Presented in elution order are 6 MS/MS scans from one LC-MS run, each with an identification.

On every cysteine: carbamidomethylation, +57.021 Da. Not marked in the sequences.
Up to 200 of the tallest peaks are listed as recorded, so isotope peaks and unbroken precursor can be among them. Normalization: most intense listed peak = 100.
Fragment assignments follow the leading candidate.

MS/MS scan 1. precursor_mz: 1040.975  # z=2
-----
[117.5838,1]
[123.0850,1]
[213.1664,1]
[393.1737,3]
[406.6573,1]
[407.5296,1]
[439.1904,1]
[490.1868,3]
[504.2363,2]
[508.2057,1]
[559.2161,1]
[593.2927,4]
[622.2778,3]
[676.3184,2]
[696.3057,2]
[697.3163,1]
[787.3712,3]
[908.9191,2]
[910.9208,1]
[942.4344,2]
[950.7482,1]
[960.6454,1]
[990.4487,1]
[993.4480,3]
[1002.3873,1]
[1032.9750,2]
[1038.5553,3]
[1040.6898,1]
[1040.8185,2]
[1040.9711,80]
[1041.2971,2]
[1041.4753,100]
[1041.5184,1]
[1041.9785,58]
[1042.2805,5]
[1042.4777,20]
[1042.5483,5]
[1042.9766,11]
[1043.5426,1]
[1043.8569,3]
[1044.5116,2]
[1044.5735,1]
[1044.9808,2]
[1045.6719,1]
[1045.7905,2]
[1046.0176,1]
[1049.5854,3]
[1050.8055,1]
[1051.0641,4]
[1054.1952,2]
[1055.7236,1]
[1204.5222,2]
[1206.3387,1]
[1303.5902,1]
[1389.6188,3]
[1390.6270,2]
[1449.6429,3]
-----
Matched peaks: y4 = 504.2363 | y6 +AT = 676.3184 | y12 = 1389.6188 | y14++ +LA = 787.3712 | y17++ +GAD = 908.9191 | y18++ +Y = 990.4487 | b4 = 393.1737 | b5 +D = 508.2057 | b10 = 993.4480 | b5-H2O = 490.1868 | p++ = 1040.9711 | internal HATE = 439.1904 | p++ isotope = 1041.4753 | p++ 2nd isotope = 1041.9785 | p++ 3rd isotope = 1042.4777 | y12 isotope = 1390.6270
Likeliest peptide: TYGADLASVDFQHATEEAR [strong, 90%]
Mods: none; Elemental formula: C89H133N25O33; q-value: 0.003

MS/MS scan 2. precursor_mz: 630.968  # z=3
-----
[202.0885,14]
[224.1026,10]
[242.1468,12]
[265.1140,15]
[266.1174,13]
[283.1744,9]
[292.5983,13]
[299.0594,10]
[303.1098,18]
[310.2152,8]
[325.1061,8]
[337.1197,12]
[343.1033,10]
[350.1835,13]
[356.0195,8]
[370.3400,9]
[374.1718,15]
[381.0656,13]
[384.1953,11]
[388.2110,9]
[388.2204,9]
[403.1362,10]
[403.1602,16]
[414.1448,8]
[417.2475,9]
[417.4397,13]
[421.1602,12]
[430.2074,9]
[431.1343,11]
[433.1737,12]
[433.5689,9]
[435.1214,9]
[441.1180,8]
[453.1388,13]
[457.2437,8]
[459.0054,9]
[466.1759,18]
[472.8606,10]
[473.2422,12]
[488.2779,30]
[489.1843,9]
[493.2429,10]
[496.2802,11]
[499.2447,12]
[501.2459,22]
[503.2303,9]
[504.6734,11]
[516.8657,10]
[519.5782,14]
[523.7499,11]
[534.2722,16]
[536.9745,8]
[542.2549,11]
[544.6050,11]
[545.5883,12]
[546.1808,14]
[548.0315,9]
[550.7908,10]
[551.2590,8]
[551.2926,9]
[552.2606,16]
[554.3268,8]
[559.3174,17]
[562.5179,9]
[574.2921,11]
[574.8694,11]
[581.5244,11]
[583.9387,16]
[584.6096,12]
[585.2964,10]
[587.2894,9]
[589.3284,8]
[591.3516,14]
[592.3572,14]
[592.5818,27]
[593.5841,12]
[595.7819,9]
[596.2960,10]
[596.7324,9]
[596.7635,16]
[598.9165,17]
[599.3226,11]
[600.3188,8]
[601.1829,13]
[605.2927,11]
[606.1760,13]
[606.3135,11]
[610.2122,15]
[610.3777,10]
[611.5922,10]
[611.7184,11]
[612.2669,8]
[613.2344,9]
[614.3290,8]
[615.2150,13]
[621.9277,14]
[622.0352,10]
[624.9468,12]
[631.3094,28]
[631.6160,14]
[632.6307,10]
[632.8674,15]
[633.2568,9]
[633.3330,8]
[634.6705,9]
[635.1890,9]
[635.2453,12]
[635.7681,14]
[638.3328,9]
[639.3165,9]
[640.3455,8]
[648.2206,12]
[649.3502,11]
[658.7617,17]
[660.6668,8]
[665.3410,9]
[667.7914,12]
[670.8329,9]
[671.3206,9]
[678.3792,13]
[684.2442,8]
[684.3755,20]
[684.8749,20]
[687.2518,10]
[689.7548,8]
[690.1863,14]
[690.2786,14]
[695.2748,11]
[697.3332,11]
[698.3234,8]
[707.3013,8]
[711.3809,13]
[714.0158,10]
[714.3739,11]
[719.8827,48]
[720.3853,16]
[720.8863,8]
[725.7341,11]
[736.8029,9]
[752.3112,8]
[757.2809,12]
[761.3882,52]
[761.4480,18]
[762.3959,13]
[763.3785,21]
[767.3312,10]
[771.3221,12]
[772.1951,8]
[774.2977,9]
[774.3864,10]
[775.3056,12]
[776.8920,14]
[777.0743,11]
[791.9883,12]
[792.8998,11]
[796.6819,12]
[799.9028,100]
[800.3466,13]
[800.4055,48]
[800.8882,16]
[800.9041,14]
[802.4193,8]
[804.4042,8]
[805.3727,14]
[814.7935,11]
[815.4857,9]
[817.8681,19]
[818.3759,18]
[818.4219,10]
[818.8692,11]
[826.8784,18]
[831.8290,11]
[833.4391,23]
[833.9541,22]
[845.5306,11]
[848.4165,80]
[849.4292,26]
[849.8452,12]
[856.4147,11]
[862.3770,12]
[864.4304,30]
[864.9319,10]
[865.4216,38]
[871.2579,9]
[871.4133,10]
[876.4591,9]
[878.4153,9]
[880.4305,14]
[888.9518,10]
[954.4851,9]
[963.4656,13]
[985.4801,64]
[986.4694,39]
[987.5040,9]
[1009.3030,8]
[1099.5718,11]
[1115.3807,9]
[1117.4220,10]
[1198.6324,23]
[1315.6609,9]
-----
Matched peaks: y5 = 551.2590 | y7 +PL = 761.3882 | y8 +S = 848.4165 | y9 +H = 985.4801 | y9++ = 493.2429 | y11++ +VL = 599.3226 | y13++ +AV = 684.3755 | y14++ +A = 719.8827 | y15++ +C = 799.9028 | y16++ +E = 864.4304 | b3 +YEC = 453.1388 | b12++ = 670.8329 | y4-NH3 = 433.1737 | y12-NH3++ = 640.3455 | y14-NH3++ = 711.3809 | b3-H2O = 435.1214 | b11-H2O++ = 605.2927 | a2 = 265.1140 | internal AAV = 242.1468 | internal CAA = 303.1098 | y13++ isotope = 684.8749 | y14++ isotope = 720.3853 | y14++ 2nd isotope = 720.8863 | y7 isotope = 762.3959 | y15++ isotope = 800.4055 | y15++ 2nd isotope = 800.9041 | y16++ isotope = 864.9319
Likeliest peptide: YECAAVVLHSPLTSGMR [strong, 90%]
Mods: only the fixed ones; Elemental formula: C81H131N23O25S2; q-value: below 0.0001

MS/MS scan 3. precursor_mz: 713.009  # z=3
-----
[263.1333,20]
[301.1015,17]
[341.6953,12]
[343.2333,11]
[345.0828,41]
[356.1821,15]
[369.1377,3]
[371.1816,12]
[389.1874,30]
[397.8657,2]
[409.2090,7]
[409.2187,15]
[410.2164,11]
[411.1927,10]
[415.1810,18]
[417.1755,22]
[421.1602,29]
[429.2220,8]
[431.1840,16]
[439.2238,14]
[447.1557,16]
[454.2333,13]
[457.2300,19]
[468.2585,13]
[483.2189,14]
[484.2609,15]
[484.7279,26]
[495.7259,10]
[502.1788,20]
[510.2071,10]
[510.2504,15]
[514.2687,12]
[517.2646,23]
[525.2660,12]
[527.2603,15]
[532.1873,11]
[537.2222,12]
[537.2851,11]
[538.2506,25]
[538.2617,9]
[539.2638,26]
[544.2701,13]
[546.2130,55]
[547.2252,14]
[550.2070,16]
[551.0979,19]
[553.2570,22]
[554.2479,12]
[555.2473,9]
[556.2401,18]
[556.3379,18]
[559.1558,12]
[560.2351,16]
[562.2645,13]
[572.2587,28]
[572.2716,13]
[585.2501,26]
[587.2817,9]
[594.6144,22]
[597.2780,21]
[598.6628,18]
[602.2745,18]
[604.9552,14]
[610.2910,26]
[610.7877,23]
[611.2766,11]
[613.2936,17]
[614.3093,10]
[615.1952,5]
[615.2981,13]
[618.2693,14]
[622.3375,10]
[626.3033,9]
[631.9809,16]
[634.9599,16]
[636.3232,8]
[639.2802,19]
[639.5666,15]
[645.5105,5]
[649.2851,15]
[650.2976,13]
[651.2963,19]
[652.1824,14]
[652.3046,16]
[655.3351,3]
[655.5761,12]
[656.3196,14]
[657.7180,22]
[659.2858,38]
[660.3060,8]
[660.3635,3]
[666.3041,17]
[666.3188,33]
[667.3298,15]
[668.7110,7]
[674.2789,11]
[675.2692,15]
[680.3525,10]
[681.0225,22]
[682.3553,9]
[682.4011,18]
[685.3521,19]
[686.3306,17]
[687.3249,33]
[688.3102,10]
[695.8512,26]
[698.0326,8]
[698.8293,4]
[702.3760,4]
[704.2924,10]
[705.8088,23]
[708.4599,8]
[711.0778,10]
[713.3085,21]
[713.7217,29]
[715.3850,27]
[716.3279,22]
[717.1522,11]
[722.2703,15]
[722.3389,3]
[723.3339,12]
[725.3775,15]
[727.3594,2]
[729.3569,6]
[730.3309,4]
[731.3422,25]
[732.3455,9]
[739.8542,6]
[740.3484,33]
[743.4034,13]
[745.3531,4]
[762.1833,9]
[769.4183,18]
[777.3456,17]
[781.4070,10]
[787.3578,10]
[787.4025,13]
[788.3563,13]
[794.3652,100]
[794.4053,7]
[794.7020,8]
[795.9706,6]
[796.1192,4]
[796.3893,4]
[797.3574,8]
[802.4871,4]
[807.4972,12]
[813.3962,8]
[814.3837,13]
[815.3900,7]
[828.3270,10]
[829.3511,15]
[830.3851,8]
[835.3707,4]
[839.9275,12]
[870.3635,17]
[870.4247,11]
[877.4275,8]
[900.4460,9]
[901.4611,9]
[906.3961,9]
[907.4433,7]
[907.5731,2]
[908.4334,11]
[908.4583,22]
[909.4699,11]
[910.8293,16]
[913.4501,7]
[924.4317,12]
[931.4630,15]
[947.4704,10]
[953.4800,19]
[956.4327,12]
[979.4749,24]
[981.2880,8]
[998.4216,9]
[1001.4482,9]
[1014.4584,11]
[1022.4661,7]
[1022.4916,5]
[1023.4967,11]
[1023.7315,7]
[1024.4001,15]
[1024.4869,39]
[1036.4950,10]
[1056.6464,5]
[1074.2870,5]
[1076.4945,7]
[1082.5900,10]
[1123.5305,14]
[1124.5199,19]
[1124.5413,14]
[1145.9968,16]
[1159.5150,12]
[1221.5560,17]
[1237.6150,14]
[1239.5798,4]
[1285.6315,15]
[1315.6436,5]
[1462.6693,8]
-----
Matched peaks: y3 +YAR = 409.2187 | y4 +E = 538.2617 | y5 +Q = 666.3188 | y6 +Q = 794.3652 | y7 +L = 907.4433 | y7++ = 454.2333 | y8 +D = 1022.4916 | y9 +T = 1123.5305 | y9++ = 562.2645 | y13++ = 739.8542 | y14++ +I = 796.3893 | b4 = 417.1755 | b5 +E = 546.2130 | b7 +IA = 730.3309 | b8 +G = 787.3578 | b9 +L = 900.4460 | y5-NH3 = 649.2851 | y6-NH3 = 777.3456 | y6-NH3++ = 389.1874 | y9-H2O++ = 553.2570 | y10-H2O++ = 610.2910 | y13-NH3++ = 731.3422 | y14-H2O++ = 787.4025 | y16-H2O++ = 901.4611 | y18-H2O++ = 1024.4869 | y10-H2O++ isotope = 610.7877 | y9 isotope = 1124.5413
Likeliest peptide: ADMVEIAGLNTDLQQEYAR [strong, 90%]
Mods: none; Elemental formula: C90H145N25O33S; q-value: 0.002

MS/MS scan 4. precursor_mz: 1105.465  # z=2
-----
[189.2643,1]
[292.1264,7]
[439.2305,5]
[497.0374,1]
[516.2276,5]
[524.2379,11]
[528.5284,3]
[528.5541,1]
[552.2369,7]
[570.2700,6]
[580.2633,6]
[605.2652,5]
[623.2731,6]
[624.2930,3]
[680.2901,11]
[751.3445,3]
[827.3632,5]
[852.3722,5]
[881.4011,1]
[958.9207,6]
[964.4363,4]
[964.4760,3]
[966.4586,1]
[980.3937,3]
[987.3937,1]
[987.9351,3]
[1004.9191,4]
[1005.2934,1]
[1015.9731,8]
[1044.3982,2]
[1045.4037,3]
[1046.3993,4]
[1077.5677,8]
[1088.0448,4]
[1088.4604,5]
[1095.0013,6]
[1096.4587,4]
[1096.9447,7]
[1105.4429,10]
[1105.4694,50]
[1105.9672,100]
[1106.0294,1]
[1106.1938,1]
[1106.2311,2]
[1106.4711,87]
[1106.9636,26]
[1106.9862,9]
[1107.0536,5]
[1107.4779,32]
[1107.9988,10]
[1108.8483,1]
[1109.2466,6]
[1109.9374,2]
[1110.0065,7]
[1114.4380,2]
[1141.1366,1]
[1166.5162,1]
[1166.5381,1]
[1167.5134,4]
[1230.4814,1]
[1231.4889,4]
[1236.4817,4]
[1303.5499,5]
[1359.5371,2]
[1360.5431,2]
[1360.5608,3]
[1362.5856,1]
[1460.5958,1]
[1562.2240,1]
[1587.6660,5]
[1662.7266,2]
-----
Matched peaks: y5 = 680.2901 | y6 +F = 827.3632 | y7 +C = 987.3937 | y8 +G = 1044.3982 | y9 +W = 1230.4814 | y13 = 1587.6660 | b5 = 552.2369 | b6 +A = 623.2731 | b7 +Q = 751.3445 | b8 +T = 852.3722 | b11 +GAW = 1166.5381 | b6-H2O = 605.2652 | p-H2O++ = 1096.4587 | p-NH3++ = 1096.9447 | p++ = 1105.4694 | p++ isotope = 1105.9672
Likeliest peptide: MYSGLAQTGAWGCFDEFNR [strong, 90%]
Mods: only the fixed ones; Elemental formula: C97H136N26O30S2; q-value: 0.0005

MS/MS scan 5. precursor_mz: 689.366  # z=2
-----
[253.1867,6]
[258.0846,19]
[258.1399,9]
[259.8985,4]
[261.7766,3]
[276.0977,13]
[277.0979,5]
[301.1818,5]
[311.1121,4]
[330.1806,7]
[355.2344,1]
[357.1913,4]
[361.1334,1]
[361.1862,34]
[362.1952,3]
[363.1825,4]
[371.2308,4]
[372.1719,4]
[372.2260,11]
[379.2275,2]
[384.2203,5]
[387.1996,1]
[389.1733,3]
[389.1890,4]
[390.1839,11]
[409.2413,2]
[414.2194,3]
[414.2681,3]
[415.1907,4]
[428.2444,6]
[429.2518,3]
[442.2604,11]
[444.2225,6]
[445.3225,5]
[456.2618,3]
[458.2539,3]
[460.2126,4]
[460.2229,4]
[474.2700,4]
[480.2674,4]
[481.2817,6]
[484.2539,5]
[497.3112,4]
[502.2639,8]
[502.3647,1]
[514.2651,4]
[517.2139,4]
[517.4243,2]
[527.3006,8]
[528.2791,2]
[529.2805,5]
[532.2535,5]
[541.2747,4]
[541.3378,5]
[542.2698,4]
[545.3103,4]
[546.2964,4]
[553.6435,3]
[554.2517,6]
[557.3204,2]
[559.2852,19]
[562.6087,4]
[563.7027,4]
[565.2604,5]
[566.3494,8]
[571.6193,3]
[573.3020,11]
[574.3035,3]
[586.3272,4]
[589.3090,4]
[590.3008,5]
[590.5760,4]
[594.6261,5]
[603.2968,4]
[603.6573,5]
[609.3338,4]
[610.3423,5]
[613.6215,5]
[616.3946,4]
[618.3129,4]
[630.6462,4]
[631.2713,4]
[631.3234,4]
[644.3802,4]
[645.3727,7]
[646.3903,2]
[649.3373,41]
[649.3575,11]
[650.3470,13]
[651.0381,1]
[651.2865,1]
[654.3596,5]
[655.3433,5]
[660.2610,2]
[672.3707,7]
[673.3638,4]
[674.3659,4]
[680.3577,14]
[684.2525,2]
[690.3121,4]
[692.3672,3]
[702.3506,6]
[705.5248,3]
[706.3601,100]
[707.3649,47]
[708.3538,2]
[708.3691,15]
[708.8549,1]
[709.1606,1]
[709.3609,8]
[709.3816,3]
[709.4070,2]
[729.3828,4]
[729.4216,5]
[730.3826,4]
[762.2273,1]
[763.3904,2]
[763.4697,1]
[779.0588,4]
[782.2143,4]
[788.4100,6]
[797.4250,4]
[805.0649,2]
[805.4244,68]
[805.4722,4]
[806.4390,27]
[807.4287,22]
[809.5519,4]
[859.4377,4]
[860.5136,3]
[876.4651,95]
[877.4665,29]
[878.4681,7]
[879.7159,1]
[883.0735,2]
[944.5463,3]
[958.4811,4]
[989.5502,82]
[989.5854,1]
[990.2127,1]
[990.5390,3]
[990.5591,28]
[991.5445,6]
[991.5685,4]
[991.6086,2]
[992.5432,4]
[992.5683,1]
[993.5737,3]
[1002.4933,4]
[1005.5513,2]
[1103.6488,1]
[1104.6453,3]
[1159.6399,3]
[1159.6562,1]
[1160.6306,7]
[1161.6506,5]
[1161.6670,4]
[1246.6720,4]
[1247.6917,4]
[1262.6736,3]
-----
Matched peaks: y5 = 649.3575 | y6 +G = 706.3601 | y7 +V = 805.4244 | y8 +A = 876.4651 | y9 +L = 989.5502 | y11 +GI = 1159.6562 | y12 +S = 1246.6720 | b3 +MSG = 276.0977 | b4 +I = 389.1890 | b5 +L = 502.2639 | b6 +A = 573.3020 | b7 +V = 672.3707 | b8 +G = 729.3828 | y7-NH3 = 788.4100 | y8-NH3 = 859.4377 | b3-H2O = 258.0846 | b5-H2O = 484.2539 | b7-H2O = 654.3596 | a4 = 361.1862 | a5 = 474.2700 | p-H2O++ = 680.3577 | internal SGI = 258.1399 | b3 isotope = 277.0979 | b6 isotope = 574.3035 | y6 isotope = 707.3649 | y6 2nd isotope = 708.3691 | y8 isotope = 877.4665 | y8 2nd isotope = 878.4681
Likeliest peptide: MSGILAVGPMFVR [very strong, 99%]
Mods: none; Elemental formula: C62H104N16O15S2; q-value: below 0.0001

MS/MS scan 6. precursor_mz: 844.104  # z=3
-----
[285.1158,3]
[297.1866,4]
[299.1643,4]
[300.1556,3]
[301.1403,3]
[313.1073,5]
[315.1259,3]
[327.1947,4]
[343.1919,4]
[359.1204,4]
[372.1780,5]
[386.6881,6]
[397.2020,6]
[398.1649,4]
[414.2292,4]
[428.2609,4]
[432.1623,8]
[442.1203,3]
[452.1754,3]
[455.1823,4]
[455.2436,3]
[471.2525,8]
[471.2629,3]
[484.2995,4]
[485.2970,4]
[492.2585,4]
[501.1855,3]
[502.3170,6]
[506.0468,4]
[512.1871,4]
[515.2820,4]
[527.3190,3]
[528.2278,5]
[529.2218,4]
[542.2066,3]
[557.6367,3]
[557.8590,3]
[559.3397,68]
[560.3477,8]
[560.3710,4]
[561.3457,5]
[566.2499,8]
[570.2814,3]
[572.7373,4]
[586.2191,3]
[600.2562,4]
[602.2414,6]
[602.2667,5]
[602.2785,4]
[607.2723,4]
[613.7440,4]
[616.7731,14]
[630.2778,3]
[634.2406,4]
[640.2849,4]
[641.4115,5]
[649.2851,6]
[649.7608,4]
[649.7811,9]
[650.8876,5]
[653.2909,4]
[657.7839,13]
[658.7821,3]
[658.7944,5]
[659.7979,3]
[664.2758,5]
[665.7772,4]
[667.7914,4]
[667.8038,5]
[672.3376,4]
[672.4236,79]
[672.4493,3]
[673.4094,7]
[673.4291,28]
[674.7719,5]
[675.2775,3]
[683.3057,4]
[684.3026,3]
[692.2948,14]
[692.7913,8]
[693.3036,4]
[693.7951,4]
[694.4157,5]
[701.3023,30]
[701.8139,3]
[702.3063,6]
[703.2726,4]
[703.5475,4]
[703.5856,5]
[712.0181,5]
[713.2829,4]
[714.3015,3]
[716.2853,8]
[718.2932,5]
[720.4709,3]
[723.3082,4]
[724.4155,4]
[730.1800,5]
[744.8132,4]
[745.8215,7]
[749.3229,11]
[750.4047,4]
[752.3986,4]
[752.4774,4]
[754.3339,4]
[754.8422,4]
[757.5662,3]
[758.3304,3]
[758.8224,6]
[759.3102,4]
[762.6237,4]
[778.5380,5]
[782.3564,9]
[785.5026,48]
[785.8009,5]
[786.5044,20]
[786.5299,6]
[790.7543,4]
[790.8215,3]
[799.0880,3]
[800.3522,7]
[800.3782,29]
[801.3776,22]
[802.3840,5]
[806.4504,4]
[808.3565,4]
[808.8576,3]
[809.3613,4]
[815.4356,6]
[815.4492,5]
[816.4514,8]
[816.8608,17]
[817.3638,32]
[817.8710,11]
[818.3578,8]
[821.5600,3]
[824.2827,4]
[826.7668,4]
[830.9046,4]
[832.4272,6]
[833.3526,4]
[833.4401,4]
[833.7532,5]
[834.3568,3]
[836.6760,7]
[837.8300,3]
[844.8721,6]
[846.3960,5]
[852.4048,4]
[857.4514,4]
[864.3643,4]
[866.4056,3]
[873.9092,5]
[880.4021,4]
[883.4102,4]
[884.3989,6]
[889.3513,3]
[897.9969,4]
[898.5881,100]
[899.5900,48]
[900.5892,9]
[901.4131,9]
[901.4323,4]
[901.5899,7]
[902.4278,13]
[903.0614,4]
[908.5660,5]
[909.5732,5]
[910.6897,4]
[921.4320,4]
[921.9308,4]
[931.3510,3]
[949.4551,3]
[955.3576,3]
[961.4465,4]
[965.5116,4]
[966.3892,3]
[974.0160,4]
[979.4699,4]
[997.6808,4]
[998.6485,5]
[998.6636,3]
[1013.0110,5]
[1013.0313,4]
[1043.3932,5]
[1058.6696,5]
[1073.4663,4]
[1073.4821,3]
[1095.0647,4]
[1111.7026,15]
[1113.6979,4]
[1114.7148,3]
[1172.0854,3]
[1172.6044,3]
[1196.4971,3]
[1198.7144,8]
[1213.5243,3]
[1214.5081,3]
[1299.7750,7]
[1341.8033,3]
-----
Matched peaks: y4 = 502.3170 | y5 +G = 559.3397 | y6 +I = 672.4236 | y7 +I = 785.5026 | y8 +L = 898.5881 | y10 +NV = 1111.7026 | y11 +S = 1198.7144 | y12 +T = 1299.7750 | y16++ = 815.4492 | b4 = 343.1919 | b5 +Q = 471.2525 | b7 +DD = 701.3023 | b8 +V = 800.3782 | b9 +T = 901.4131 | b11 +GD = 1073.4663 | y4-NH3 = 485.2970 | y16-H2O++ = 806.4504 | y17-NH3++ = 857.4514 | y23-NH3++ = 1172.0854 | b8-H2O = 782.3564 | b9-H2O = 883.4102 | b9-NH3 = 884.3989 | b13-H2O = 1213.5243 | b13-NH3 = 1214.5081 | internal IGE = 300.1556 | internal AQD = 315.1259 | internal SNVL = 414.2292 | y5 isotope = 560.3477 | y5 2nd isotope = 561.3457 | y6 isotope = 673.4291 | b7 isotope = 702.3063 | y7 isotope = 786.5044 | b8 isotope = 801.3776 | b8 2nd isotope = 802.3840 | y8 isotope = 899.5900 | y8 2nd isotope = 900.5892 | y8 3rd isotope = 901.5899
Likeliest peptide: VATAQDDVTGDGTTSNVLIIGELLK [very strong, 99%]
Mods: none; Elemental formula: C108H184N28O41; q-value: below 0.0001

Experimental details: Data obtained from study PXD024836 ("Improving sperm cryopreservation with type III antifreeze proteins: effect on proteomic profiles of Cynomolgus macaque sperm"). Proteins were proteolysed with trypsin. Acquisition instrument: timsTOF Pro.